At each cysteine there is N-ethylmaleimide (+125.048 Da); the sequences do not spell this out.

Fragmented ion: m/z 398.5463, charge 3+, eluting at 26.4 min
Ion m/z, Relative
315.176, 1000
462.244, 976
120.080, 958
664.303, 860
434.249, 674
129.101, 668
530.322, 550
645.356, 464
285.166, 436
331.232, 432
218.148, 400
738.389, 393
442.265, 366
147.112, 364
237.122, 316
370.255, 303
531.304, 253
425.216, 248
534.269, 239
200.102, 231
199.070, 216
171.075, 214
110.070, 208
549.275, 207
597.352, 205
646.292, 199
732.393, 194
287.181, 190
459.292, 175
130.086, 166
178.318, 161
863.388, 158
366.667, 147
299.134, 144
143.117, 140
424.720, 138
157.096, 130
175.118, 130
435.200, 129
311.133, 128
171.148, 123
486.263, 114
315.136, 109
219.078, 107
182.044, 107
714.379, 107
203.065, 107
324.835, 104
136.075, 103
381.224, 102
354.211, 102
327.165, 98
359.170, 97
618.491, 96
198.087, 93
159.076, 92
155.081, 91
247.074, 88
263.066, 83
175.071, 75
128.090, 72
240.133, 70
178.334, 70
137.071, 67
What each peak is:
mz,ion
120.08,F immonium
129.10,y1-18
130.09,y1-17
147.11,y1
159.08,TG internal
175.07,SD-28 internal
200.10,AQ internal
203.07,SD internal
218.15,y2
287.18,a3
315.18,b3
331.23,y3
359.17,b7-18^2
434.25,a4
442.27,y4-17
459.29,y4
462.24,b4
530.32,y5
549.28,b5
645.36,y6
646.29,b6-18
664.30,b6
714.38,y7-18
732.39,y7
863.39,b8
Peptide matches: {"RTGFSDAQIAK": "99%"}
Mods: none
Chemical formula: C51H84N16O17
Monoisotopic mass: 1192.6200 Da
Intensity explained: 62%
Bond coverage: 8 of 10
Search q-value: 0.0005

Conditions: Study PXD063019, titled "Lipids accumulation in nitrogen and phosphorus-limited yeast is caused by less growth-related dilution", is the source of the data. The study covers Yarrowia lipolytica and Rhodotorula toruloides. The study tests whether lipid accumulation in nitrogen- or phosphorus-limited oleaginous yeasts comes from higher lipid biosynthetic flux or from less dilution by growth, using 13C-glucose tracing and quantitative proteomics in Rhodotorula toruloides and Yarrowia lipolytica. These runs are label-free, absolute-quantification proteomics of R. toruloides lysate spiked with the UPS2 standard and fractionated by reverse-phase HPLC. Recorded for this sample: strain: IFO0880; material: cells; method: label-free data-dependent acquisition, Orbitrap Fusion Lumos. Digestion: trypsin. Ions fragmented via HCD.